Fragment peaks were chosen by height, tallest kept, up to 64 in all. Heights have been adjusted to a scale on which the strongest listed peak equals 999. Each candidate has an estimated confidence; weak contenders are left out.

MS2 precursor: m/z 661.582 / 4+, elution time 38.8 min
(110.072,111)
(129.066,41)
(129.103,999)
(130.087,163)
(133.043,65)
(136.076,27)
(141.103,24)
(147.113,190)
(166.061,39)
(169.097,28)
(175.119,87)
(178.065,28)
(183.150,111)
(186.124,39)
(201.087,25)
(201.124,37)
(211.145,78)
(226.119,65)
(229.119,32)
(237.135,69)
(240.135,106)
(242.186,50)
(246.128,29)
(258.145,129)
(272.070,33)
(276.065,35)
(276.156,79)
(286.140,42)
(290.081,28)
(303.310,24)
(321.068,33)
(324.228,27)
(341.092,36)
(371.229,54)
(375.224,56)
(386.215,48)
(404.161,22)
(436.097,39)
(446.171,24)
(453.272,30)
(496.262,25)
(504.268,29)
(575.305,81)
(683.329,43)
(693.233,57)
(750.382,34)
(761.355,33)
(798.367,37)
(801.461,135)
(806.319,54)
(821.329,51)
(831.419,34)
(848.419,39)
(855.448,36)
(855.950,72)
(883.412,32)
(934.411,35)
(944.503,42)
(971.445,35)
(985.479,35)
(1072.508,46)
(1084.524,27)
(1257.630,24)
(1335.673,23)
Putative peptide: LKEC(+57.02)C(+57.02)DKPLLEK(+57.02)SHC(+57.02)IAEVEK (prob. 0.70)
Observed mass: 2642.299 Da
Interpreted peaks:
(110.072,111) [immonium H]
(129.066,41) [unassigned]
(129.103,999) [y1-18]
(130.087,163) [y1-17]
(133.043,65) [immonium C(cam)]
(136.076,27) [unassigned]
(141.103,24) [unassigned]
(147.113,190) [y1]
(166.061,39) [unassigned]
(169.097,28) [unassigned]
(175.119,87) [unassigned]
(178.065,28) [unassigned]
(183.150,111) [unassigned]
(186.124,39) [unassigned]
(201.087,25) [unassigned]
(201.124,37) [unassigned]
(211.145,78) [unassigned]
(226.119,65) [unassigned]
(229.119,32) [unassigned]
(237.135,69) [unassigned]
(240.135,106) [unassigned]
(242.186,50) [b2]
(246.128,29) [unassigned]
(258.145,129) [y2-18]
(272.070,33) [unassigned]
(276.065,35) [unassigned]
(276.156,79) [y2]
(286.140,42) [unassigned]
(290.081,28) [unassigned]
(303.310,24) [unassigned]
(321.068,33) [unassigned]
(324.228,27) [internal-PLL]
(341.092,36) [unassigned]
(371.229,54) [b3]
(375.224,56) [y3]
(386.215,48) [unassigned]
(404.161,22) [internal-C(+57.02)DK]
(436.097,39) [internal-C(+57.02)C(+57.02)D]
(446.171,24) [unassigned]
(453.272,30) [internal-PLLE]
(496.262,25) [unassigned]
(504.268,29) [y4]
(575.305,81) [y5]
(683.329,43) [unassigned]
(693.233,57) [unassigned]
(750.382,34) [y12^2]
(761.355,33) [unassigned]
(798.367,37) [unassigned]
(801.461,135) [unassigned]
(806.319,54) [b6]
(821.329,51) [unassigned]
(831.419,34) [unassigned]
(848.419,39) [y7]
(855.448,36) [y14^2]
(855.950,72) [y14^2 iso1]
(883.412,32) [unassigned]
(934.411,35) [b7]
(944.503,42) [unassigned]
(971.445,35) [unassigned]
(985.479,35) [y8]
(1072.508,46) [y9]
(1084.524,27) [unassigned]
(1257.630,24) [b10]
(1335.673,23) [unassigned]

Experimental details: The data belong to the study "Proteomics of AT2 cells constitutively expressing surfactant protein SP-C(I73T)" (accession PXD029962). The origin of the sample is Mus musculus. AT2 cells isolated, proteins extracted by MPLEx, reduced, alkylated, trypsin digested, C18 desalted; nanoLC (70 cm C18) on Q Exactive HF-X, data-dependent HCD, label-free. Experimental condition: strain: C57BL/6J; material: isolated lung alveolar type 2 cells; genotype: wild type (WT/CreERT). Protease: trypsin. MS/MS fragmentation: HCD.